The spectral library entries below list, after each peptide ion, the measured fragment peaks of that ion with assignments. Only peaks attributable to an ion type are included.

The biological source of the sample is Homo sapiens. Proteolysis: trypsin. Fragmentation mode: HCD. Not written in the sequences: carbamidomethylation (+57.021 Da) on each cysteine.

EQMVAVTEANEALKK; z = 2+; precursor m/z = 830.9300
129.103	264	y1-H2O
130.087	53	y1-NH3
147.114	155	y1
203.122	62	int. MV-CO
231.116	64	int. MV
240.099	524	b2-H2O
241.081	124	b2-NH3
258.109	999	b2
275.208	65	y2
371.139	661	b3-H2O
389.149	598	b3
428.215	304	int. NEAL
459.332	58	y4
470.205	315	b4-H2O
541.246	214	b5-H2O
559.255	161	b5
773.453	231	y7
902.498	242	y8
1003.547	823	y9
1102.615	475	y10
1173.650	939	y11
1272.721	346	y12
1403.762	292	y13
Match confidence: probable

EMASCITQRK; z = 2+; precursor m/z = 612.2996
129.103	472	y1-H2O
130.087	159	y1-NH3
133.043	155	imm C(cam)
147.113	542	y1
233.096	975	a2
243.081	183	b2-H2O
248.070	141	int. SC
261.091	514	b2
303.213	153	y2
314.118	289	b3-H2O
401.150	158	b4-H2O
431.272	179	y3
515.294	159	y4-NH3
532.324	759	y4
603.290	140	precursor-H2O^2+
645.406	519	y5
805.438	590	y6
892.469	887	y7
963.506	999	y8
Match confidence: secure